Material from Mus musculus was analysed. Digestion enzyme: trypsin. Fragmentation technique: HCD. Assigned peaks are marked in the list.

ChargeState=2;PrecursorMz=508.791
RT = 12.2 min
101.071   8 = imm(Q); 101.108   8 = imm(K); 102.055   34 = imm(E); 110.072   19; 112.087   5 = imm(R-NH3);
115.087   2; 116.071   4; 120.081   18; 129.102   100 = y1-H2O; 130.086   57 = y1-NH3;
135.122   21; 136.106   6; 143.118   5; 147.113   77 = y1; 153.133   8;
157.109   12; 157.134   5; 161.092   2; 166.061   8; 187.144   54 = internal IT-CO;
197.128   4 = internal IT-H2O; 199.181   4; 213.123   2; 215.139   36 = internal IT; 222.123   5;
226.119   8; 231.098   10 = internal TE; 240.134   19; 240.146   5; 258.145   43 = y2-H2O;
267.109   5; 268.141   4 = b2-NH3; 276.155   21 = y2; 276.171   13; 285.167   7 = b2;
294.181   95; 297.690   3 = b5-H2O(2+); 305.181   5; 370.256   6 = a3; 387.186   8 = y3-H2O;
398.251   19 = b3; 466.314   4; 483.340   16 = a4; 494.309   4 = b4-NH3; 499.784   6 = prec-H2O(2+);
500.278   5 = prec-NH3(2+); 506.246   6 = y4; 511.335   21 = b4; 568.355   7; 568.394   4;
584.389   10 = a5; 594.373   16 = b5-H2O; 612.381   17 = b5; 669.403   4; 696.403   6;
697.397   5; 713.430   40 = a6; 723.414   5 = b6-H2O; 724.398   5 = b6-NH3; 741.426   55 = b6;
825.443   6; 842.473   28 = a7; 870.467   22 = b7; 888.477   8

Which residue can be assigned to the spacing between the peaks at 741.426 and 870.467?
The residue matching the gap of 129.041 is glutamate (E), residue mass 129.043.

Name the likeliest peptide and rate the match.
RQLITEEK
Estimated probability: 99%

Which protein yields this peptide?
Dipeptidyl peptidase 4 (Dpp4, P28843), residues 134 to 141.

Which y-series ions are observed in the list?
y1, y2 and y4.

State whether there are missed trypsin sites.
1 skipped, after R1.